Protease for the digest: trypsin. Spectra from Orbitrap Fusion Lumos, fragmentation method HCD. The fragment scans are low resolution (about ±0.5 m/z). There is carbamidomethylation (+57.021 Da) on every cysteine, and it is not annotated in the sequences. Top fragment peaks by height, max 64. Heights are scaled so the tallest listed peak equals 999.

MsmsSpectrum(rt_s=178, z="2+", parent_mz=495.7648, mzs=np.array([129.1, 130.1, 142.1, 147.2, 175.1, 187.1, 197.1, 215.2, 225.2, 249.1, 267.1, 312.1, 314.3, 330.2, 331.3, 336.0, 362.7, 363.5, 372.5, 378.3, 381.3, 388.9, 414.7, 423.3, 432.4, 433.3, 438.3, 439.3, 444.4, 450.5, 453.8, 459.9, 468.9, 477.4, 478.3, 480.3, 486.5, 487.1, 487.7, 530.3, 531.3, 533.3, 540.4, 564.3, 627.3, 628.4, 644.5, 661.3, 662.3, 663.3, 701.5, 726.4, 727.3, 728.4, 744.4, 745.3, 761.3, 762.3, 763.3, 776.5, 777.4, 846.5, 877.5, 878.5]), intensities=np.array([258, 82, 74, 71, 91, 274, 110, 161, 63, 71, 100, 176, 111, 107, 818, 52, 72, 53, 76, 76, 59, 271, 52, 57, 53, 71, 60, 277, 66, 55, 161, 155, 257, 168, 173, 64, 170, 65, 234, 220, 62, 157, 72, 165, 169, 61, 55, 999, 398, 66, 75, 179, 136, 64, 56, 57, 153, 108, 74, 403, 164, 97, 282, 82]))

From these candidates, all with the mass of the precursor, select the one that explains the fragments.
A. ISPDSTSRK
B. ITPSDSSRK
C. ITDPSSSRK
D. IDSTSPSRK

C. Ion matches (b and y): 3 for A, 8 for B, 11 for C and 6 for D.

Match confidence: almost certain
Interpreted peaks:
129.1: y1-H2O
147.2: y1
187.1: a2
197.1: b2-H2O
215.2: b2
312.1: b3-H2O
330.2: b3
331.3: y6++
388.9: y7++
439.3: y8++
477.4: y4
564.3: y5
661.3: y6
662.3: y6 M+1
776.5: y7
777.4: y7 M+1
877.5: y8
878.5: y8 M+1